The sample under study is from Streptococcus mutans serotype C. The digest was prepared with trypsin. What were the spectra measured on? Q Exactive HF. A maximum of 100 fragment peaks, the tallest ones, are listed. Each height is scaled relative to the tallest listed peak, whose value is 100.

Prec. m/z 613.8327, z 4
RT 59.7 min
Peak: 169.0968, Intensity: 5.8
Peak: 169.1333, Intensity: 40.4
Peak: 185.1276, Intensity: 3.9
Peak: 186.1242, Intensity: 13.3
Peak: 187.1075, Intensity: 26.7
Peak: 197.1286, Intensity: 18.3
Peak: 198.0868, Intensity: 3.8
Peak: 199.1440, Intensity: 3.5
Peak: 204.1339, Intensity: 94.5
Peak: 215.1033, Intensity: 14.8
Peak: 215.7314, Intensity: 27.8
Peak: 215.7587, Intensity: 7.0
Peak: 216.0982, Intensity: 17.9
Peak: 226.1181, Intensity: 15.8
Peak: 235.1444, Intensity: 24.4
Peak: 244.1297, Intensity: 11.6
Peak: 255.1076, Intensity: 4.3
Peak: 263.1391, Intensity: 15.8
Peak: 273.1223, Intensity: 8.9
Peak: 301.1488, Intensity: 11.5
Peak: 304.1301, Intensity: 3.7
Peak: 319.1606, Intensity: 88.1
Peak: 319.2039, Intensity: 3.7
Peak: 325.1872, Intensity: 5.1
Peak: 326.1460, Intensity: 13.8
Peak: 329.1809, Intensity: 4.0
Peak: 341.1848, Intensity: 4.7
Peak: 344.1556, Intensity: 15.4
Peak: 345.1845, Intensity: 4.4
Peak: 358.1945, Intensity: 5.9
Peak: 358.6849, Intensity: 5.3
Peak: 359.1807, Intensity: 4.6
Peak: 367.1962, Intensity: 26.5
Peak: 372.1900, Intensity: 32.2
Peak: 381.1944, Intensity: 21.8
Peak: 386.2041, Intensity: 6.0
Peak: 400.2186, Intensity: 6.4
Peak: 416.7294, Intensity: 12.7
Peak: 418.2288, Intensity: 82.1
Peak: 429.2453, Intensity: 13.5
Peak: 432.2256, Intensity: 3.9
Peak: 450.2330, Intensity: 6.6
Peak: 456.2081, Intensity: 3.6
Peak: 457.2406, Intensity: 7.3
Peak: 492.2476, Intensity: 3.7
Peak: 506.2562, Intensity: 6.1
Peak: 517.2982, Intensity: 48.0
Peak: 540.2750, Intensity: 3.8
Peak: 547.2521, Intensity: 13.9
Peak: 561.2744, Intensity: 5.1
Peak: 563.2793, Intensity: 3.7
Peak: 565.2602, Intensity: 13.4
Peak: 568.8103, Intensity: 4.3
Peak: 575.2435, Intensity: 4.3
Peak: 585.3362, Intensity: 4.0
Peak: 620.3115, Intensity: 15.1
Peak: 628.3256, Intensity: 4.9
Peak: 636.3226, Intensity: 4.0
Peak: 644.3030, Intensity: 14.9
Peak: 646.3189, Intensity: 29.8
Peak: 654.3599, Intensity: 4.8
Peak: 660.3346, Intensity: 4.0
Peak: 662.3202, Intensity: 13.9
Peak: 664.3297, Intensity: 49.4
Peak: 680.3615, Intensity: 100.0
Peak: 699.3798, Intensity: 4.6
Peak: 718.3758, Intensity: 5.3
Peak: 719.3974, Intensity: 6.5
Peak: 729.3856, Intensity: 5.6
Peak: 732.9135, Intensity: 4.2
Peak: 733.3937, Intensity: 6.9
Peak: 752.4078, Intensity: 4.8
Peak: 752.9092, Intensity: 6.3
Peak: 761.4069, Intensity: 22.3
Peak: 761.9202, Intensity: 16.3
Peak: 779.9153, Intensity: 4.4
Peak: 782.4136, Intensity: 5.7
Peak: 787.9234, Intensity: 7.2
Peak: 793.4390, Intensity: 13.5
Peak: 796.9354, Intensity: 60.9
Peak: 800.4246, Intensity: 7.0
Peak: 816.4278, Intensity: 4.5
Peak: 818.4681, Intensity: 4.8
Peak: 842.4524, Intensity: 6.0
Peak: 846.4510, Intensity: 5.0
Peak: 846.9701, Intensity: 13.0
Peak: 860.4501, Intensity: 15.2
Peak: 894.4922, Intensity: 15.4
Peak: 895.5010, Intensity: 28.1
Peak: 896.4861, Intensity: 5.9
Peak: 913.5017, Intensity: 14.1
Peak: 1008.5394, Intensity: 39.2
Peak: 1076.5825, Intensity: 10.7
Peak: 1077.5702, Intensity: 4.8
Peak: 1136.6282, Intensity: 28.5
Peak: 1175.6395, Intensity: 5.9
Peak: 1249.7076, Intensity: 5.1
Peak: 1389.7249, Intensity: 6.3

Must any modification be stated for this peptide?
None to report.

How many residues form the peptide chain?
Number of residues: 23.

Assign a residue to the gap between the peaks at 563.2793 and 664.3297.
The peaks are 101.0504 apart, matching threonine (T) with residue mass 101.0477.

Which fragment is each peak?
204.1339 [y_2], 319.1606 [y_3], 418.2288 [y_4], 517.2982 [y_5], 680.3615 [y_6], 793.4390 [y_7], 894.4922 [y_8], 1008.5394 [y_9], 1136.6282 [y_10], 1249.7076 [y_11], 732.9135 [y_13^2], 761.4069 [y_14^2], 796.9354 [y_15^2], 215.1033 [b_2], 506.2562 [b_4], 563.2793 [b_5], 664.3297 [b_6], 381.1944 [b_7^2], 860.4501 [b_8], 779.9153 [b_15^2], 186.1242 [y_2-H2O], 301.1488 [y_3-H2O], 400.2186 [y_4-H2O], 752.4078 [y_14-H2O^2], 752.9092 [y_14-NH3^2], 787.9234 [y_15-H2O^2], 325.1872 [b_3-H2O], 646.3189 [b_6-H2O], 372.1900 [b_7-H2O^2], 457.2406 [b_9-H2O^2], 187.1075 [a_2], 169.1333 [internal PV-CO], 197.1286 [internal PV], 198.0868 [internal SQ-H2O], 199.1440 [internal VV], 216.0982 [internal SQ], 235.1444 [internal YV-CO], 244.1297 [internal DK], 263.1391 [internal YV], 329.1809 [internal SQI], 344.1556 [internal AGSQ], 386.2041 [internal GSQI], 450.2330 [internal KYGT], 492.2476 [internal NTLY], 540.2750 [internal PVAGSQ]

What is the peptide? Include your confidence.
VDKYGTPVAGSQIKNTLYVVDGK 0.99

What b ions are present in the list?
b2, b4, b5, b6, b7, b8 and b15.